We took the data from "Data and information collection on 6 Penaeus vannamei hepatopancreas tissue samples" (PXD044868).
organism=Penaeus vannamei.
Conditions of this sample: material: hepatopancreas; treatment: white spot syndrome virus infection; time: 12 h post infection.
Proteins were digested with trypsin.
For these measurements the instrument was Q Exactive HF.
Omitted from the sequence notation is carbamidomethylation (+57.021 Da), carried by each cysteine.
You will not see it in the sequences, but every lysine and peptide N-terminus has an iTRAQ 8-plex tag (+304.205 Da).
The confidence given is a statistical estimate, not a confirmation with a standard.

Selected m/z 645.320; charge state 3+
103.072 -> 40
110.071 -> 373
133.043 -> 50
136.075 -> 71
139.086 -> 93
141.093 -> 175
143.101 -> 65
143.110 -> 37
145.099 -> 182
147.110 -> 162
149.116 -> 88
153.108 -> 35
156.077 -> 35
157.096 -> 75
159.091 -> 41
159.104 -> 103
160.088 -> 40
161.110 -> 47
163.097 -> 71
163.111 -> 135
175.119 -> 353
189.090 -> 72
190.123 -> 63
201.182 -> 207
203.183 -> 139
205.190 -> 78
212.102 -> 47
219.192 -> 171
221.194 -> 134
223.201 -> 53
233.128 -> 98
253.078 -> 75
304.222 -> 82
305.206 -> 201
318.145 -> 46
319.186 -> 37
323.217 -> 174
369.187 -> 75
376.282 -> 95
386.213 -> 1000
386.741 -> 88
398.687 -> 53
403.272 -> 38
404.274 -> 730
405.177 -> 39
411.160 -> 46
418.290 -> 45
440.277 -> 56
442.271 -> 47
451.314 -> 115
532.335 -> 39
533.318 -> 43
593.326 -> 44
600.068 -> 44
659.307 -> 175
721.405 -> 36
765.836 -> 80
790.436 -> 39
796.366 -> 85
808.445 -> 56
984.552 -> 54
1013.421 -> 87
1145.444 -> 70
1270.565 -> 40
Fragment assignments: 175.119 -> y1, 386.213 -> y3, 659.307 -> y6, 796.366 -> y7, 398.687 -> y7 2+, 1013.421 -> y9, 1270.565 -> y12, 765.836 -> y14 2+, 404.274 -> b1, 721.405 -> b4, 808.445 -> b5, 369.187 -> y3-NH3, 790.436 -> b5-H2O, 376.282 -> a1, 212.102 -> int. PN, 318.145 -> int. PYG, 405.177 -> int. PYGS, 411.160 -> int. HGTD, 110.071 -> H immonium, 133.043 -> C(cam) immonium, 136.075 -> Y immonium
First choice: VPYGSLGCHGTDPNR (99%)
Modifications: only the fixed ones; Molecular formula: C75[13C]7H128N25[15N]O26S; Calculated mass: 1932.9419 Da; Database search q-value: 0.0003; Source protein: Carboxypeptidase A2-like (C7M84_015306, A0A423U9K3); Position in protein: 267-281; Organism: Penaeus vannamei; Neutral mass: 1932.938 Da